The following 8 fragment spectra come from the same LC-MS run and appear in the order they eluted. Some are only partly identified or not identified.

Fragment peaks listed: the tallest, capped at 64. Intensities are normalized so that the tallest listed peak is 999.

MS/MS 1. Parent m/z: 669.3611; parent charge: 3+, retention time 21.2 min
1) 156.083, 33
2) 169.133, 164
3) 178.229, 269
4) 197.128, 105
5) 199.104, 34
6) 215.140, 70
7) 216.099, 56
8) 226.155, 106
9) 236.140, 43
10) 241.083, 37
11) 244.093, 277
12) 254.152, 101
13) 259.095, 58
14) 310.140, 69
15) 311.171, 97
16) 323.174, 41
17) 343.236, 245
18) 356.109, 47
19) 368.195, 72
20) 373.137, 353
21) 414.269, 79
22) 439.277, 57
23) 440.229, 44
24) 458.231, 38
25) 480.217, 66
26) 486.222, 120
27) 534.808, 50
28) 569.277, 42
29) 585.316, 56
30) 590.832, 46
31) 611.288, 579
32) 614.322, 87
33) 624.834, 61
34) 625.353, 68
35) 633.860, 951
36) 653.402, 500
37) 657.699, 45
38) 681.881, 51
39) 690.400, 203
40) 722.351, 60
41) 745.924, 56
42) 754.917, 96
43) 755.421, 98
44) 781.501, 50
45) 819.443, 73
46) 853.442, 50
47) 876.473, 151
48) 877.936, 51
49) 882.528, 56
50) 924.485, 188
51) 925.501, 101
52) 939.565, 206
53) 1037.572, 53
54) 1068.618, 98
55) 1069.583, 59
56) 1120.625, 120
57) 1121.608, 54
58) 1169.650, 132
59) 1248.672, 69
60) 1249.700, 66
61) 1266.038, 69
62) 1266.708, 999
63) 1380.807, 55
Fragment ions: a3 226.155; b3-H2O 236.140; b3 254.152; y3 343.236; b4 368.195; y4 414.269; y7 653.402; y8 781.501; y16++ 819.443; y17++ 876.473; y9 882.528
Putative IDs: {"GPVNDELPTEATKPAAAPVK selected as M+1": 0.90}
Matched intensity: 18%; Bond coverage: 7 of 19

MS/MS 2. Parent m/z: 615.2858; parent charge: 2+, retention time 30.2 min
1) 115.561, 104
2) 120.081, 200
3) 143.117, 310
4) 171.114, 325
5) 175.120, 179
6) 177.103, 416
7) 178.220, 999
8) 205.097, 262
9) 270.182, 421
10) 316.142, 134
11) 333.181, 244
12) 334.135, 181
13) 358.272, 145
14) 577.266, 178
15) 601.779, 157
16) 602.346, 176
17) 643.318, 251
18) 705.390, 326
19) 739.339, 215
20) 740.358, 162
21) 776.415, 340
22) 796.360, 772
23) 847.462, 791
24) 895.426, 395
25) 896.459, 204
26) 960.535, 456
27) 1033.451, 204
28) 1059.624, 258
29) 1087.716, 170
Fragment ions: imm(F) 120.081; y1 175.120; a2 177.103; b2 205.097; b3 334.135; b6 577.266; y7 739.339; y8 796.360; y9 895.426
Putative IDs: {"GFEVGSGFDGTR selected as M+1": 0.99}
Matched intensity: 31%; Bond coverage: 6 of 11

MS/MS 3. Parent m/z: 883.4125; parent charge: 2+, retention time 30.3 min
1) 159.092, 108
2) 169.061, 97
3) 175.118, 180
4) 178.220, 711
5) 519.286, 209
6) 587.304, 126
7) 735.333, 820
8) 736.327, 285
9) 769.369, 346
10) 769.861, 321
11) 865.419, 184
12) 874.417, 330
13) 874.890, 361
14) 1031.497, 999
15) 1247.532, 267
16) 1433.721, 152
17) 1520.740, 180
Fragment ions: -
Putative IDs: none found

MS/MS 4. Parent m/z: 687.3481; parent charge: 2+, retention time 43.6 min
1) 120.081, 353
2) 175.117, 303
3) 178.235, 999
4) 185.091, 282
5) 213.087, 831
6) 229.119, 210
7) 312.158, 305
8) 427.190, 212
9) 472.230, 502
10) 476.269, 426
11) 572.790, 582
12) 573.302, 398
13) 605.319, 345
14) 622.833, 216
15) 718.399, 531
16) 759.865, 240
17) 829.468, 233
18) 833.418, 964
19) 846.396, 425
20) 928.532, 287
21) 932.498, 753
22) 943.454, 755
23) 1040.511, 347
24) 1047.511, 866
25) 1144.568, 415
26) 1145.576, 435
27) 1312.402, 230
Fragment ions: y1 175.117; internal-DP-CO 185.091; internal-DP 213.087; b2 229.119; internal-PDV 312.158; y4 476.269; y10++ 572.790; y5 605.319; y6 718.399; y7 833.418; y8 932.498; y9 1047.511; y10 1144.568; y10 iso1 1145.576
Putative IDs: {"LDPDVDLEMVAR selected as M+1": 0.99}
Matched intensity: 58%; Bond coverage: 8 of 11

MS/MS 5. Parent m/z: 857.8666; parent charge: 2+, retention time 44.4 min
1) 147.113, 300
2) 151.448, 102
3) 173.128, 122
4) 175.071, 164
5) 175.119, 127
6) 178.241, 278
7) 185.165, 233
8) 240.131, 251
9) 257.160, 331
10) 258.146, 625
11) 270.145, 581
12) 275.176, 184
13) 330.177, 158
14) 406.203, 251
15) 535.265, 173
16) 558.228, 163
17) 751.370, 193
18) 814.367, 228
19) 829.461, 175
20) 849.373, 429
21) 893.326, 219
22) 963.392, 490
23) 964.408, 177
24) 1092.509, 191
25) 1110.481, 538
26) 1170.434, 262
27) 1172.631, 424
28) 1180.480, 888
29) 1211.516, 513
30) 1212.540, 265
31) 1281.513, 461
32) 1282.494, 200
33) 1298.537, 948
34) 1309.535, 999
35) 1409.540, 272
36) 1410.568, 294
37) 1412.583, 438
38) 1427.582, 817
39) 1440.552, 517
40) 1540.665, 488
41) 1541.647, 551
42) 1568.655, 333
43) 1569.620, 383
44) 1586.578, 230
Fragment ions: y1 147.113; b2 175.071; y2-H2O 257.160; y2-NH3 258.146; b3-H2O 270.145; y2 275.176; y4 535.265; y8 963.392; b11 1180.480; y10 1211.516; y11-NH3 1281.513; y11 1298.537; b12 1309.535; y12-H2O 1409.540; y12-NH3 1410.568; y12 1427.582; b13 1440.552; y13 1540.665
Putative IDs: {"SSIESTFGSFDEMQK, carrying a sodium ion in place of a proton (+21.982 Da) at an undetermined site": 0.90}

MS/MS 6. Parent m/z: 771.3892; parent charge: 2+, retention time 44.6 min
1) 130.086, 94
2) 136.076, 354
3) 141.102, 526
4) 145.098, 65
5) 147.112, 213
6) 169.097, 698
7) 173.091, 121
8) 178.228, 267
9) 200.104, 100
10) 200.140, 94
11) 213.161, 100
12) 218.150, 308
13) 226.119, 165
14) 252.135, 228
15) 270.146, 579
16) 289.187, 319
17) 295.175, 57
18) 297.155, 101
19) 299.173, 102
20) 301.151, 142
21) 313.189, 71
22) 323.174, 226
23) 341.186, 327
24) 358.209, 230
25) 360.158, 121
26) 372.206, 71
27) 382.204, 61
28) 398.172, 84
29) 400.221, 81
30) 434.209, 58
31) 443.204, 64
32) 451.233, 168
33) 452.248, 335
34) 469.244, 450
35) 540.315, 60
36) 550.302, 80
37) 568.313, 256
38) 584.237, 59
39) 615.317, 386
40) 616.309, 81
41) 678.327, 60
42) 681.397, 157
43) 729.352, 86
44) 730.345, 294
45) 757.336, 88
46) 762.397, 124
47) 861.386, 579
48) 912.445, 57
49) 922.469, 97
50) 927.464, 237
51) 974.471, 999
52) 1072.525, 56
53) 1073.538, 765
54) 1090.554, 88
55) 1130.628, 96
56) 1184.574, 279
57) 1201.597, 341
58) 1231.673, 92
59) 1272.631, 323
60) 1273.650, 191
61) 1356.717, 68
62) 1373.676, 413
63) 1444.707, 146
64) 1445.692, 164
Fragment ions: y1-NH3 130.086; imm(Y) 136.076; a2 141.102; internal-AT-CO 145.098; y1 147.112; b2 169.097; internal-AT 173.091; internal-AQ 200.104; y2-H2O 200.140; internal-VL 213.161; y2 218.150; b3-H2O 252.135; b3 270.146; y3 289.187; internal-AQV 299.173; internal-TAQ 301.151; a4 313.189; b4-H2O 323.174; b4 341.186; internal-LMD 360.158; internal-YYA 398.172; internal-TAQV 400.221; b5-H2O 451.233; y4 452.248; b5 469.244; a6 540.315; b6-H2O 550.302; b6 568.313; y5 615.317; y12-H2O++ 678.327; b7 681.397; y6 730.345; y7 861.386; b9 927.464; y8 974.471; b10-H2O 1072.525; y9 1073.538; y10-NH3 1184.574; y10 1201.597; y11 1272.631; y12 1373.676; y13 1444.707
Putative IDs: {"PATAQVLMDYYAAK": 0.99}
Matched intensity: 83%; Bond coverage: 13 of 13

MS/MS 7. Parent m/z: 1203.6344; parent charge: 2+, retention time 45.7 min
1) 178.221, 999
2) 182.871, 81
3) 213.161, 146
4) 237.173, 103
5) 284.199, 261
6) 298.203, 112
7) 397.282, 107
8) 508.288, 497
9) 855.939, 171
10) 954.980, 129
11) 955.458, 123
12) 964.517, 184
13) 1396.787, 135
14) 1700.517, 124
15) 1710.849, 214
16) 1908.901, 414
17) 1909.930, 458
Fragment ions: b2 213.161; b3 284.199; b4 397.282; y4 508.288; y16++ 954.980; y8 964.517; y14 1710.849; y16 1908.901
Putative IDs: {"LVALTPTPEYELDKVNN(+0.98)GLYR": 0.90}
Matched intensity: 46%; Bond coverage: 7 of 20

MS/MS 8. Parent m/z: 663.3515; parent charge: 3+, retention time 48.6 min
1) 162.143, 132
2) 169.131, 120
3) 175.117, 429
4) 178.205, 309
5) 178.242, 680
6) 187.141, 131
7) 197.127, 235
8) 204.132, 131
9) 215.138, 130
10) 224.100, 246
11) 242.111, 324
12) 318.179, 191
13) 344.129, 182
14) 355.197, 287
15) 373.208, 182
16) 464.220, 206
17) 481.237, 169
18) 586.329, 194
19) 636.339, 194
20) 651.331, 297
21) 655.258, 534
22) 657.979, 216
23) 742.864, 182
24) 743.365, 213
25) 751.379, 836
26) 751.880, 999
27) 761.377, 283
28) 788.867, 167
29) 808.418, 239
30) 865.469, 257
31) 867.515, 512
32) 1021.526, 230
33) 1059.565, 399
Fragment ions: y2 204.132; b3-H2O 242.111; y3 318.179; internal-PDM 344.129; b4-H2O 355.197; b4 373.208; y4-NH3 464.220; y4 481.237; y12-H2O++ 636.339; y14-NH3++ 742.864; y14-NH3++ iso1 743.365; y14++ 751.379; y14++ iso1 751.880; y8 865.469; y10 1059.565
Putative IDs: {"ASTIIPDMVGHTIAVYNGK selected as M+1": 0.90}
Matched intensity: 48%; Bond coverage: 7 of 18

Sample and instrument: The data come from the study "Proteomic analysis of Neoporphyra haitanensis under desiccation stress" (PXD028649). Species sampled: Pyropia haitanensis. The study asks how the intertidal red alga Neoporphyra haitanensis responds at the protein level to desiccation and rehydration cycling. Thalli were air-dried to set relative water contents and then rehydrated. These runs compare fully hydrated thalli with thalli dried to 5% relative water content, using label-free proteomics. Recorded for this sample: material: thalli; treatment: hydrated (control). Digested with trypsin. Spectra from Orbitrap Fusion Lumos, fragmentation method HCD.